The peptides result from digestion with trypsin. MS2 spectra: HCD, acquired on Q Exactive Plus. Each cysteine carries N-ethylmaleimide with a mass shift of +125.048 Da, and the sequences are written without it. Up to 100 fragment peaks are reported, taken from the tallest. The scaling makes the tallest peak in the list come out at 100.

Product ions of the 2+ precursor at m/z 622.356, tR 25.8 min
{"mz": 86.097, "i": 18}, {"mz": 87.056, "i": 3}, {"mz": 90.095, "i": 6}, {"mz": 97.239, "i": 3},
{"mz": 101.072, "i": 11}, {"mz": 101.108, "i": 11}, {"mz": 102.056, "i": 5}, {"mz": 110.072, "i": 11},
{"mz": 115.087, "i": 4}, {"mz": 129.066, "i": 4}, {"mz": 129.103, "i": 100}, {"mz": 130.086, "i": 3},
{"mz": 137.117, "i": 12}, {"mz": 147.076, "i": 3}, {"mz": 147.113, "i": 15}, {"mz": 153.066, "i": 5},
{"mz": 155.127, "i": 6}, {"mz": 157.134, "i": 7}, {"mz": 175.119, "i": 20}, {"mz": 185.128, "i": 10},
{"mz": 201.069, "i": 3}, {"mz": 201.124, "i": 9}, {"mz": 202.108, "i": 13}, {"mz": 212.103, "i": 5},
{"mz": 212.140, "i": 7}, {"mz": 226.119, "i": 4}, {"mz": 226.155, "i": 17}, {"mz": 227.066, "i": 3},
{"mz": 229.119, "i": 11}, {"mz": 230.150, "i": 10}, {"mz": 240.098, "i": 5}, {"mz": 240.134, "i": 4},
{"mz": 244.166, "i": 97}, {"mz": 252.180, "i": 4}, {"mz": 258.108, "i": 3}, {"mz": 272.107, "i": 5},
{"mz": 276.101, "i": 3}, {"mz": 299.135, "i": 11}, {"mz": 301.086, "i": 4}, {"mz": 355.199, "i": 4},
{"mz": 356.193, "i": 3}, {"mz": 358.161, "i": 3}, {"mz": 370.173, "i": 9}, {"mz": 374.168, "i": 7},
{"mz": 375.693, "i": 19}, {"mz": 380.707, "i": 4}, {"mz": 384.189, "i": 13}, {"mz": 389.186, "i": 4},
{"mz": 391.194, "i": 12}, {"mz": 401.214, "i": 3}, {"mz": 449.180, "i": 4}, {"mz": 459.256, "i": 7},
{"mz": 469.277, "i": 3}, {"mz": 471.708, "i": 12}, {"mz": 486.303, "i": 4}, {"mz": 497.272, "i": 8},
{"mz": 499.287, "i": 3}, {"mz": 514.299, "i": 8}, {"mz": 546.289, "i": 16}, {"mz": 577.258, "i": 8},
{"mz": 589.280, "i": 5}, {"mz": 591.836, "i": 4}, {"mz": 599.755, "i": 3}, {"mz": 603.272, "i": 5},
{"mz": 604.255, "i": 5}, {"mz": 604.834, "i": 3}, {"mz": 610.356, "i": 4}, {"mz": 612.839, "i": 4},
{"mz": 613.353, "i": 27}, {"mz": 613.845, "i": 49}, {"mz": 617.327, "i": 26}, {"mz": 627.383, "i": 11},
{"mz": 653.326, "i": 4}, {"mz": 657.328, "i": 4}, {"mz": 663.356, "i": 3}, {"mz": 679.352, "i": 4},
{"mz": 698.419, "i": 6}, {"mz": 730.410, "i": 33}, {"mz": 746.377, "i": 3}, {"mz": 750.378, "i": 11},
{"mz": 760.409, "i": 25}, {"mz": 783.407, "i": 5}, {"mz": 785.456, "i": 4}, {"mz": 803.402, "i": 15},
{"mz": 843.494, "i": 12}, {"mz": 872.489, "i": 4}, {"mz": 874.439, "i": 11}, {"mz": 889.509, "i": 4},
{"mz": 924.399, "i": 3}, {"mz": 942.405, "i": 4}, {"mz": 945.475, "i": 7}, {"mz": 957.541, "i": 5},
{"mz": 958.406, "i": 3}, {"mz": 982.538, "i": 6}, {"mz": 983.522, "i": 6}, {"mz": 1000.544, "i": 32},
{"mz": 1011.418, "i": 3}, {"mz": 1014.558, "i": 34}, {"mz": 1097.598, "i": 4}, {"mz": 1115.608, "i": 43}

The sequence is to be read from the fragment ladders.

The precursor, m/z 622.356 with charge state 2+, has neutral mass 1242.697 Da.

y ladder, starting at 19.018 for water plus a proton, read from the C-terminus:
y1 147.113: +128.095 = K
y2 244.166: +97.053 = P
y4 459.256: +215.090 = maybe N + T, or Q + S; order not shown
y5 546.289: +87.033 = S
y6 617.327: +71.038 = A
y7 730.410: +113.083 = L/I
y8 843.494: +113.084 = L/I
y9 957.541: +114.047 = N
y10 1014.558: +57.017 = G
y11 1115.608: +101.050 = T
Between the last y ion and the whole peptide (MH+): 128.10 = K

The b ladder begins at 1.007 (a proton) and is read from the N-terminus:
b2 230.150: +229.143 = maybe K + T; order not shown
b4 401.214: +171.064 = maybe G + N; order not shown
b5 514.299: +113.085 = L/I
b6 627.383: +113.084 = L/I
b7 698.419: +71.036 = A
b8 785.456: +87.037 = S
b9 872.489: +87.033 = S
b10 1000.544: +128.055 = Q
b11 1097.598: +97.054 = P
What remains between the final b ion and the whole peptide (MH+, less water)? 128.10 = K

The match is the peptide KTGNLLASSQPK. Its calculated mass is 1242.693 Da. These steps cannot tell L from I.

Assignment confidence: 99%
Ions assigned:
y1: 147.113
y2: 244.166
y4: 459.256
y5: 546.289
y6: 617.327
y7: 730.410
y8: 843.494
y9: 957.541
y10: 1014.558
y11: 1115.608
b2: 230.150
b4: 401.214
b5: 514.299
b6: 627.383
b7: 698.419
b8: 785.456
b9: 872.489
b10: 1000.544
b11: 1097.598
y1-18: 129.103
y1-17: 130.086
y2-18: 226.155
y3-17: 355.199
b2-18: 212.140
b4-17: 384.189
b5-17: 497.272
b6-17: 610.356
b10-18: 982.538
b10-17: 983.522
a1: 101.108
a5: 486.303
parent-18^2+: 613.353
parent-17^2+: 613.845
int. LA-28: 157.134
int. LA: 185.128
int. QP: 226.119
int. ASSQ: 374.168
L/I immonium: 86.097
N immonium: 87.056
Q immonium: 101.072